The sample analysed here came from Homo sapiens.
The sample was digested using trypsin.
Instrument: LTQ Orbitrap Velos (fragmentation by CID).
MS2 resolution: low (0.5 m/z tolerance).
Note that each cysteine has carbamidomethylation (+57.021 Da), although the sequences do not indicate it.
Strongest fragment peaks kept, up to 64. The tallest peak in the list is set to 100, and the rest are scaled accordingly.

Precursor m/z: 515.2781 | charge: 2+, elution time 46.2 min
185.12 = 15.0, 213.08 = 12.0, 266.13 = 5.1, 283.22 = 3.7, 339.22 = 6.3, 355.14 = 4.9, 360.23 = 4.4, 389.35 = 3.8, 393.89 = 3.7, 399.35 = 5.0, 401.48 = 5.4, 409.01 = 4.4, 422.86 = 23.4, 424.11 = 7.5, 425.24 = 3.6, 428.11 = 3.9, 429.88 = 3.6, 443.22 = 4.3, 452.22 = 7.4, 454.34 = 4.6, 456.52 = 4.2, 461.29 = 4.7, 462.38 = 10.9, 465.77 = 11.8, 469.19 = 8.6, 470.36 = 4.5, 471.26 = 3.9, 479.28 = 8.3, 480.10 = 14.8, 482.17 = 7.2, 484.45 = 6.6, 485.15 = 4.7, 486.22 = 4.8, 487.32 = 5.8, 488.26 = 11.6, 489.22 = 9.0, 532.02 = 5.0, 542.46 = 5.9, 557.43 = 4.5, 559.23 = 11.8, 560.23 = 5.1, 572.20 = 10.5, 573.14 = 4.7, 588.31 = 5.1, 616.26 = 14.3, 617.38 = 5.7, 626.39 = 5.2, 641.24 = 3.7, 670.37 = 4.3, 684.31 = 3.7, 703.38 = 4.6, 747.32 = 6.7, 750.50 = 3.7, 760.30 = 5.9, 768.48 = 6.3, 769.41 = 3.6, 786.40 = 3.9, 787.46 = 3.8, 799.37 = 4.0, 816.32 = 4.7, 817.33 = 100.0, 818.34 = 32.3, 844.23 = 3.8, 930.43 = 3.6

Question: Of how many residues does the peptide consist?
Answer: 10 residues in total.

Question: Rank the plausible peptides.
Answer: VLGGSFADQK(+8)
Conf.: 99%

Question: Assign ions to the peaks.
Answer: {"283.22": "y2", "469.19": "y4", "616.26": "y5", "703.38": "y6", "760.30": "y7", "817.33": "y8", "930.43": "y9", "465.77": "y9^2", "213.08": "b2", "747.32": "b8", "266.13": "y2-NH3", "452.22": "y4-NH3", "799.37": "y8-H2O", "185.12": "a2", "617.38": "y5 M+1", "818.34": "y8 M+1"}